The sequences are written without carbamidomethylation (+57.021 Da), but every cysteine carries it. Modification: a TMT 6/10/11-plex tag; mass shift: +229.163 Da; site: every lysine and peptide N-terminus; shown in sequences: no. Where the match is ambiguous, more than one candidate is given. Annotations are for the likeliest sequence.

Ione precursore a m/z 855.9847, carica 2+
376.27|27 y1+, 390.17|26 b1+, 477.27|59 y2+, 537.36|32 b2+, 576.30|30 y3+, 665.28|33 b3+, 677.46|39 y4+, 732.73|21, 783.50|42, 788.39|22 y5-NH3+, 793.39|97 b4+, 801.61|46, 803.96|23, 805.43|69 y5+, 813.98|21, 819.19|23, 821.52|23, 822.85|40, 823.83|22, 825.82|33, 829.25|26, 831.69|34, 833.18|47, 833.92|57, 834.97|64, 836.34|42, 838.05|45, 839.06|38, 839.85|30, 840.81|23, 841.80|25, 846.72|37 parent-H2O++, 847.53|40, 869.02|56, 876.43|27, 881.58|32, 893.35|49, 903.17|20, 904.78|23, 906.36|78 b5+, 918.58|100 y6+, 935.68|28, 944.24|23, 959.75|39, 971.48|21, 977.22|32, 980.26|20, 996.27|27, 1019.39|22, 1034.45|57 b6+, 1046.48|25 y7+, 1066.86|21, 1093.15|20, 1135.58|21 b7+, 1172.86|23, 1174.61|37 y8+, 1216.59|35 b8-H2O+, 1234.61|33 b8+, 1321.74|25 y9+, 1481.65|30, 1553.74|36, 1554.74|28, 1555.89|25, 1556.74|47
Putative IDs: {"CFQQIQTVTK": "99%"}
Bonds covered: 9 of 9; Protein: Excitatory amino acid transporter 2 (SLC1A2, P43004); Taxon: Homo sapiens; Observed mass: 1709.955 Da

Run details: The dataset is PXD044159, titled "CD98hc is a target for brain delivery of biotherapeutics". The biological material was derived from Homo sapiens. Enzyme used for proteolysis: trypsin. The instrument in this experiment was Orbitrap Fusion; ions were fragmented by CID. Fragment m/z values are accurate only to about 0.5.